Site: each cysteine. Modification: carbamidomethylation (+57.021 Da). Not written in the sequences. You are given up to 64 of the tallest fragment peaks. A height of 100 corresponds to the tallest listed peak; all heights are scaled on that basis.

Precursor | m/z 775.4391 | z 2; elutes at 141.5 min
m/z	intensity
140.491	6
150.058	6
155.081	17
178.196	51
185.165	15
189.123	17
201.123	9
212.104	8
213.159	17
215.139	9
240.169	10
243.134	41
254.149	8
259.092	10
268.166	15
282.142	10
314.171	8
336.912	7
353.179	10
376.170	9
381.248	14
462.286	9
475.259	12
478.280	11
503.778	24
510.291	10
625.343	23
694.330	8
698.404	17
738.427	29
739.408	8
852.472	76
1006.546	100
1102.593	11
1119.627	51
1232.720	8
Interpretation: HINLFLNPGILEAV 99%
Error: -1.8 ppm; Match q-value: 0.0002; Protein: Inositol 1,4,5-trisphosphate-gated calcium channel ITPR1 (ITPR1, Q14643); Specificity: one end was not made by the enzyme
Peak labels:
- 155.08: int(PG)
- 189.12: y2
- 212.10: int(NP)
- 215.14: int(LE-CO)
- 243.13: int(LE)
- 268.17: int(PGI)
- 314.17: int(LEA)
- 381.25: int(PGIL)
- 475.26: b8^2
- 478.28: b4
- 503.78: b9^2
- 510.29: int(PGILE)
- 625.34: b5
- 698.40: y7
- 738.43: b6
- 852.47: b7
- 1006.55: b9
- 1102.59: b10-NH3
- 1119.63: b10
- 1232.72: b11

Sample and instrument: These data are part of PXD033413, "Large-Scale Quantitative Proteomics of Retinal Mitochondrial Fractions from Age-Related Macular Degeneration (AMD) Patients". Taxonomy: Homo sapiens. Experimental condition: material: retinal pigment epithelium, organelle-enriched fraction; clinical group: early AMD (Minnesota Grading System stage 2). Protease: trypsin. Measured on Orbitrap Fusion Lumos.